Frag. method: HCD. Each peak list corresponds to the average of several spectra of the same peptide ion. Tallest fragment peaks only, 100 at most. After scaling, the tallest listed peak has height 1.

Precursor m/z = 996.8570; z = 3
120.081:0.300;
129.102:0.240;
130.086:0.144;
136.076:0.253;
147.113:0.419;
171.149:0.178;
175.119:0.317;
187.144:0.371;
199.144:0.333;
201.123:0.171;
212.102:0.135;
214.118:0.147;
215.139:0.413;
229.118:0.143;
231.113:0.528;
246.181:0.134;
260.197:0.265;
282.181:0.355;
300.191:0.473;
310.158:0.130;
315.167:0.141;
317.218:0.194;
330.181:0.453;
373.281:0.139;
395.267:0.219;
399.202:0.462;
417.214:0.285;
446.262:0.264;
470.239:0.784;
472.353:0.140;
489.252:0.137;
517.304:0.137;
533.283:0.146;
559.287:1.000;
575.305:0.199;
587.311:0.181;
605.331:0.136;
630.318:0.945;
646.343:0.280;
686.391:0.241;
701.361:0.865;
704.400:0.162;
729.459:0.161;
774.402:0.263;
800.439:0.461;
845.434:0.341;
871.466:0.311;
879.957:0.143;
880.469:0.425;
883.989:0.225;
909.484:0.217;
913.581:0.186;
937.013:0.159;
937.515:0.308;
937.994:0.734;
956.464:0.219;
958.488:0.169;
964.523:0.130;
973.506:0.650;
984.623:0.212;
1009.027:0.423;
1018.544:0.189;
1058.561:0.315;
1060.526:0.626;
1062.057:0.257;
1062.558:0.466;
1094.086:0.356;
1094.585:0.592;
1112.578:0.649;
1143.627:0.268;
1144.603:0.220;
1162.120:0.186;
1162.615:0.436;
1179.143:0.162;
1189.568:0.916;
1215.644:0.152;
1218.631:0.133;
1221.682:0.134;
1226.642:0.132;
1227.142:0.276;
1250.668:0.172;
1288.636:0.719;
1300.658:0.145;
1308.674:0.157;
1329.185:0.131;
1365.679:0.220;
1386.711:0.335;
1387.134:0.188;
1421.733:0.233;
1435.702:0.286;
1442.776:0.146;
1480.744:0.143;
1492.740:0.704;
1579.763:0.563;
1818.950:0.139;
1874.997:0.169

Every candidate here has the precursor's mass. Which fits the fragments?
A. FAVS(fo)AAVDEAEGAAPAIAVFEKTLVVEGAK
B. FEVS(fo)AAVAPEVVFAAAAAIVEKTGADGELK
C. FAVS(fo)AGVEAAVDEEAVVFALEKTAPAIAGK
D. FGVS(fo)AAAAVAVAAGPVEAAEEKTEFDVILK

Option: D; peptide: FGVS(fo)AAAAVAVAAGPVEAAEEKTEFDVILK. The matched b and y ions number 2 for A, 7 for B, 2 for C and 18 for D.

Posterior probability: 95%
Interpreted peaks:
147.113	y1
260.197	y2
373.281	y3
187.144	y3++
472.353	y4
964.523	y8
1221.682	y10
1421.733	y12
909.484	y16++
1874.997	y17
937.994	y17++
973.506	y18++
1009.027	y19++
1058.561	y20++
1094.086	y21++
1143.627	y22++
1179.143	y23++
1308.674	b27++
129.102	y1-H2O
130.086	y1-NH3
1250.668	b15-H2O
214.118	int AAA
120.081	F immonium
1094.585	y21++ isotope